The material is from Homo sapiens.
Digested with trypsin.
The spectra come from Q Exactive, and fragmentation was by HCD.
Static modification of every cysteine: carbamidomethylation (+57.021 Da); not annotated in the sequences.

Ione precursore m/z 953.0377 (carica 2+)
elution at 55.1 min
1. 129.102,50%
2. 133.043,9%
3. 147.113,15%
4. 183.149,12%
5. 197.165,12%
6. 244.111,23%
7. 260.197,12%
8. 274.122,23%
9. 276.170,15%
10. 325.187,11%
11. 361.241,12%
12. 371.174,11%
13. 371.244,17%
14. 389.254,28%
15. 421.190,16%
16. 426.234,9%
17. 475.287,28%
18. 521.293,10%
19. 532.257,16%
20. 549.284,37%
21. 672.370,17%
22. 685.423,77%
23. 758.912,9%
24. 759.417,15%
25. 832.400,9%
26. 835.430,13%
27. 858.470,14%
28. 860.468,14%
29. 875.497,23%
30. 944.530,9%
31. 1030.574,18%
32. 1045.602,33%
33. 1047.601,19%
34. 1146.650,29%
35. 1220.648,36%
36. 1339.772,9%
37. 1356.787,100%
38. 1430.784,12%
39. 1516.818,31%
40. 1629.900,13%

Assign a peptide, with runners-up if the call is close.
* KFICPLTGLW[+3.9949]PINTLK - 90%

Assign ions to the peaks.
129.10 y1-H2O, 133.04 Imm-C(cam), 147.11 y1, 260.20 y2, 274.12 internal-IC, 276.17 b2, 325.19 internal-PIN, 361.24 y3, 371.17 internal-ICP, 371.24 b3-H2O, 389.25 b3, 421.19 internal-FIC, 426.23 internal-PINT, 475.29 y4, 521.29 a4, 532.26 b4-NH3, 549.28 b4, 672.37 internal-PLTGLW[+3.9949], 685.42 y6, 758.91 y13^2, 759.42 b6, 858.47 y7-NH3, 860.47 b7, 875.50 y7, 944.53 precursor-NH3^2, 1030.57 b9, 1045.60 y9, 1146.65 y10, 1220.65 b10, 1339.77 y12-NH3, 1356.79 y12, 1430.78 b12, 1516.82 y13, 1629.90 y14